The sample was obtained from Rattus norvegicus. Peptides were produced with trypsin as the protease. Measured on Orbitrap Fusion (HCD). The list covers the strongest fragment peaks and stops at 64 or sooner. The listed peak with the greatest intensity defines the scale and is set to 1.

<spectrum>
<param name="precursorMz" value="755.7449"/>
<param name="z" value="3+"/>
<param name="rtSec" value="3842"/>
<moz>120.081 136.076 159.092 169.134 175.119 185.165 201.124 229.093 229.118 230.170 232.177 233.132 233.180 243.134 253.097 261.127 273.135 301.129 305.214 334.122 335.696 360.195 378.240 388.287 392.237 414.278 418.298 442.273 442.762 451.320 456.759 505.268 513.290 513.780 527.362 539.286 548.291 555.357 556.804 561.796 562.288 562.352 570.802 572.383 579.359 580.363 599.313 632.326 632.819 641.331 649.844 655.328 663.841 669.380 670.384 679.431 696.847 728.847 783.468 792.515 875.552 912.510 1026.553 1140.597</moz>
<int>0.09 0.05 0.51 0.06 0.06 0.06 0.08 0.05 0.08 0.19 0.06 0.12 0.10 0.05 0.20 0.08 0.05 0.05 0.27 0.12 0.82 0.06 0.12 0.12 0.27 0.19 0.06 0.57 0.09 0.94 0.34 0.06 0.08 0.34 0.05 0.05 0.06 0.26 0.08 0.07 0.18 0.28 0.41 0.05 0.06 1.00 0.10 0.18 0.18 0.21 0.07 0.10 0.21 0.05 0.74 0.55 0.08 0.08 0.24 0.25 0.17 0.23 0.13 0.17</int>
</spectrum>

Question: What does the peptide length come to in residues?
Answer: The peptide is 13 residues long.

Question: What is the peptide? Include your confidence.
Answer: [TMTpro]-HLDLENNWM[Oxidation]LVEK[TMTpro], probability 0.99

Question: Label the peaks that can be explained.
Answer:
mz,ion
159.09,imm(W)
201.12,internal LD-CO
229.09,internal NN
229.12,internal LD
233.13,internal M[Oxidation]L-CO
243.13,internal LE
261.13,internal M[Oxidation]L
273.14,internal NW-CO
301.13,internal NW
305.21,tag ion
334.12,internal WM[Oxidation]
335.70,b3++
360.20,internal M[Oxidation]LV
392.24,b4++
414.28,a1
442.27,b1
451.32,y1
456.76,b5++
505.27,b6-NH3++
513.78,b6++
527.36,a2
555.36,b2
561.80,b7-H2O++
562.29,b7-NH3++
562.35,y2-H2O
570.80,b7++
580.36,y2
655.33,b8-NH3++
663.84,b8++
670.38,b3
679.43,y3
728.85,b9-NH3++
783.47,b4
792.52,y4
875.55,y5-CH4SO
912.51,b5
1026.55,b6
1140.60,b7

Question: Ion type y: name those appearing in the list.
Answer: y1, y2, y3 and y4.